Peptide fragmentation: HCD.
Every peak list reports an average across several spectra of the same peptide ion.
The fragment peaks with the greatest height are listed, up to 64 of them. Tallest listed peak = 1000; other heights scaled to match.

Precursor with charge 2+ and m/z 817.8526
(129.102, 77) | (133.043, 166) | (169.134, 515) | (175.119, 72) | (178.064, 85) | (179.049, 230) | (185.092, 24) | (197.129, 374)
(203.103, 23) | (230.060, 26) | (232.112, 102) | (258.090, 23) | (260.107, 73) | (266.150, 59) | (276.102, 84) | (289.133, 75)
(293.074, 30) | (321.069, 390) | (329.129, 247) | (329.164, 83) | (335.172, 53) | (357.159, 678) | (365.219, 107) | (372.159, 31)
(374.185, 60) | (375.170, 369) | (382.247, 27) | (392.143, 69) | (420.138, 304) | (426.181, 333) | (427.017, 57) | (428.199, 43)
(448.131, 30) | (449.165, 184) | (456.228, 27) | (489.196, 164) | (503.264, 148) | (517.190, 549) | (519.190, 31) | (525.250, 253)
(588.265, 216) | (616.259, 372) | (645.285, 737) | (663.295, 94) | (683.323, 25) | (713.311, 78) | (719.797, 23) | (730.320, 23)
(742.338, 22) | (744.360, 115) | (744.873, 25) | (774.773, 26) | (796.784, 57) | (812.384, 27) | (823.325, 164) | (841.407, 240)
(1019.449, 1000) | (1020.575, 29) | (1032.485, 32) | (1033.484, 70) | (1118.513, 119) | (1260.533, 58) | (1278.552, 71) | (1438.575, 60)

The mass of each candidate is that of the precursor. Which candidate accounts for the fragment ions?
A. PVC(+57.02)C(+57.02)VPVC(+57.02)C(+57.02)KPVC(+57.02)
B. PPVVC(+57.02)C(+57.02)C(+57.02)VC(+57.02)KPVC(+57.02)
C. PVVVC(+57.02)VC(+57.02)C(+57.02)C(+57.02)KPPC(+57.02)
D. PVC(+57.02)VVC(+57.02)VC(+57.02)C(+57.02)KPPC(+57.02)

Pick A, PVC(+57.02)C(+57.02)VPVC(+57.02)C(+57.02)KPVC(+57.02).

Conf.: high, 99%
Peak assignments: 179.049 (y1), 375.170 (y3), 503.264 (y4), 663.295 (y5), 823.325 (y6), 1019.449 (y8), 1118.513 (y9), 1278.552 (y10), 1438.575 (y11), 719.797 (y11(2+)), 197.129 (b2), 357.159 (b3), 517.190 (b4), 616.259 (b5), 713.311 (b6), 812.384 (b7), 1260.533 (b10), 260.107 (y2-H2O), 169.134 (a2), 329.164 (a3), 489.196 (a4), 588.265 (a5), 289.133 (int(C(+57.02)K)), 293.074 (int(C(+57.02)C(+57.02)-CO)), 321.069 (int(C(+57.02)C(+57.02))), 420.138 (int(VC(+57.02)C(+57.02))), 449.165 (int(C(+57.02)C(+57.02)K)), 456.228 (int(C(+57.02)VPV)), 645.285 (int(PVC(+57.02)C(+57.02)K)), 742.338 (int(PVC(+57.02)C(+57.02)KP)), 133.043 (immonium C(cam))